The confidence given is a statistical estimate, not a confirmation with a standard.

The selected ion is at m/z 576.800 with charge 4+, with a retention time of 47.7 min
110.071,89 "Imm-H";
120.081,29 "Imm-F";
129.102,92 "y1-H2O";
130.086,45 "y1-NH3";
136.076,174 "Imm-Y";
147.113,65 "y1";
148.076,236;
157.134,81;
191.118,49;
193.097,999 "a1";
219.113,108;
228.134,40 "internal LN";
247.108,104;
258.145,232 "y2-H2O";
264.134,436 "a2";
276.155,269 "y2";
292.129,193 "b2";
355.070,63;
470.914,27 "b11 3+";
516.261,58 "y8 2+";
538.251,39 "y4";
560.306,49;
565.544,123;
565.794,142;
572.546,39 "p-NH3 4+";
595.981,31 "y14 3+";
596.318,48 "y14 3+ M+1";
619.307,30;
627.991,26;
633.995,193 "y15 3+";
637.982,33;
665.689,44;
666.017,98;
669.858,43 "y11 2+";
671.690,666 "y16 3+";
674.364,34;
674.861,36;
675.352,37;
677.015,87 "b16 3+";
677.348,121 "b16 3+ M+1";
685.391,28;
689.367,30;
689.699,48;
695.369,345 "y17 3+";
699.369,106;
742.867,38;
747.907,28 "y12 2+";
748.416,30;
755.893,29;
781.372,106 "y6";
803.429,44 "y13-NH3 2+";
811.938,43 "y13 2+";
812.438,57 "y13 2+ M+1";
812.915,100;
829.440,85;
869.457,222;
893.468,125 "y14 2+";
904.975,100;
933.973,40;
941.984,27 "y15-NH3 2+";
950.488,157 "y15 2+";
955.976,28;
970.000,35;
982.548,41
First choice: [+57.0215]-YALNYQRPPLHIDKFDEK
How sure: 80%
Competing matches: something unlisted (20%)
Neutral mass: 2303.171 Da

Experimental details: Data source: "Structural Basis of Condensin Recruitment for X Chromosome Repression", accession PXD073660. The biological material was derived from Caenorhabditis elegans. Recorded for this sample: treatment: BS3 cross-linking; dose: 0.5 mM BS3; extract: in-gel trypsin digest of cross-linked bands. Protease: trypsin. Which instrument? Orbitrap Ascend.